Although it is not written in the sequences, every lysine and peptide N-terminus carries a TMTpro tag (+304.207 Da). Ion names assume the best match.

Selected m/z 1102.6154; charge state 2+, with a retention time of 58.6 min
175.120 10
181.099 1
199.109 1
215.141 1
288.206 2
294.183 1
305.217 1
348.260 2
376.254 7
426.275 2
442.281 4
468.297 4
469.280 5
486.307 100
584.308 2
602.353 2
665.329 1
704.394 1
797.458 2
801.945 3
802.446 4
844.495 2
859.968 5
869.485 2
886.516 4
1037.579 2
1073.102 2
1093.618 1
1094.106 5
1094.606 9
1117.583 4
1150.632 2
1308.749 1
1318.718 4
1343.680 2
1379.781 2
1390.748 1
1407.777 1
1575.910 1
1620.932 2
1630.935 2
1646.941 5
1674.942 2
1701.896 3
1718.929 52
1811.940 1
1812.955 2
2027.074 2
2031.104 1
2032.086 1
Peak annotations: 175.12 [y1] | 181.10 [int. PT-H2O] | 199.11 [int. PT] | 215.14 [int. TL] | 288.21 [y2] | 305.22 [whole tag] | 348.26 [a1] | 376.25 [b1] | 468.30 [y4-H2O] | 469.28 [y4-NH3] | 486.31 [y4] | 584.31 [y5-NH3] | 602.35 [b3] | 704.39 [b11 2+] | 797.46 [y7] | 801.95 [y15 2+] | 802.45 [b13 2+] | 859.97 [b14 2+] | 869.49 [b5-NH3] | 886.52 [b5] | 1037.58 [b7-NH3] | 1093.62 [precursor-H2O 2+] | 1094.11 [precursor-NH3 2+] | 1094.61 [precursor-NH3 2+ M+1] | 1150.63 [y11] | 1318.72 [y13] | 1379.78 [a11] | 1390.75 [b11-NH3] | 1407.78 [b11] | 1701.90 [b14-NH3] | 1718.93 [b14] | 1811.94 [y17-NH3] | 1812.96 [y17-NH3 M+1]
Peptide call: APEQRPAPNAAPVDPTLR [firm]
Mods: only the fixed ones
Explained intensity: 88%
Bonds covered: 9 of 17
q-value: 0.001
Protein's organism: Mus musculus
Precursor neutral mass: 2203.216 Da

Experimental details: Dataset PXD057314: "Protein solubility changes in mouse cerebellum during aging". Species: Mus musculus. The study examines how protein solubility in mouse cerebellum changes with age, profiling soluble and insoluble (insolubilome) tissue fractions. Samples were pooled in one 18-plex TMT set, and each run is one basic pH reverse phase fraction of that pooled mix. Conditions of this sample: run type: fraction series; material: cerebellum; fraction: 42. Digestion was done with trypsin. The instrument was Orbitrap Exploris 480, and the fragmentation method was HCD.